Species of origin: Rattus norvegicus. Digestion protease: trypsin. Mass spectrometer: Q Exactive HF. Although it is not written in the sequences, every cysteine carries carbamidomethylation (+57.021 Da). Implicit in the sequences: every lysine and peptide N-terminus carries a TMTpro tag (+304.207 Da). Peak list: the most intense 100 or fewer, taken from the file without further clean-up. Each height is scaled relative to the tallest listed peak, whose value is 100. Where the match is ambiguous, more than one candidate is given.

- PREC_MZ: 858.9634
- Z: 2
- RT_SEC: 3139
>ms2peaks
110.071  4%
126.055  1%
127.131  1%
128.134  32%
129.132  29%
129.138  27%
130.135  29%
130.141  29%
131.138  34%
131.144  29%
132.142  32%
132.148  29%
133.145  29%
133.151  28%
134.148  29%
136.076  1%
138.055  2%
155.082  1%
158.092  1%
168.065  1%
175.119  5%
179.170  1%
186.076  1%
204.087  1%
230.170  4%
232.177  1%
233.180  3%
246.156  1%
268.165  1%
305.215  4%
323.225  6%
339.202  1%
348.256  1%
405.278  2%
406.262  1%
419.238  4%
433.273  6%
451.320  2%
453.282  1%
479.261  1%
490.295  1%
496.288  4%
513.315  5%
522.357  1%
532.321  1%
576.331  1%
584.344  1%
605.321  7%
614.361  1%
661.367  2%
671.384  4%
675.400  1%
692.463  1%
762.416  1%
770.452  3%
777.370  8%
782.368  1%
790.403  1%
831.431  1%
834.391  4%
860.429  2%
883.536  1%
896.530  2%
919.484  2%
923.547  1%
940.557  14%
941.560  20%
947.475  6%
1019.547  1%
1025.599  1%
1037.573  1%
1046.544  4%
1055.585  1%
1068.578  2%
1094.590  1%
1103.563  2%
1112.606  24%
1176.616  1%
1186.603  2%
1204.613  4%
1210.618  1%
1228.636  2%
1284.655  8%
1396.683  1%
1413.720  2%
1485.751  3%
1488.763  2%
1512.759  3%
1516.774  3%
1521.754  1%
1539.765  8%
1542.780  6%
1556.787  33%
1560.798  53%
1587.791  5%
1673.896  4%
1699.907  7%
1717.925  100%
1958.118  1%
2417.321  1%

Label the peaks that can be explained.
mz,ion
175.119,y(1)
246.156,y(2)
513.315,y(5)
614.361,y(6)
671.384,y(7)
770.452,y(8)
883.536,y(9)
940.557,y(10)
1055.585,y(11)
1112.606,y(12)
1284.655,y(14)
433.273,b(1)
490.295,b(2)
605.321,b(3)
777.370,b(5)
834.391,b(6)
947.475,b(7)
1046.544,b(8)
1103.563,b(9)
1204.613,b(10)
158.092,y(1)-NH3
496.288,y(5)-NH3
1037.573,y(11)-H2O
1094.590,y(12)-H2O
1186.603,b(10)-H2O
405.278,a(1)
919.484,a(7)
1176.616,a(10)
268.165,int. PGL
339.202,int. PGLA
305.215,cleaved tag
127.131,tag reporter
128.134,tag reporter
129.132,tag reporter
129.138,tag reporter
130.135,tag reporter
130.141,tag reporter
131.138,tag reporter
131.144,tag reporter
132.142,tag reporter
132.148,tag reporter
133.145,tag reporter
133.151,tag reporter
134.148,tag reporter

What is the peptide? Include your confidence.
{"QGDGDGLVGTPGLAR": "confident"}

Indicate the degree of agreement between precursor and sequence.
The deviation from the calculated m/z of 858.9636 is -0.3 ppm.

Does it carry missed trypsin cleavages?
None present.

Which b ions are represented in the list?
b1, b2, b3, b5, b6, b7, b8, b9 and b10.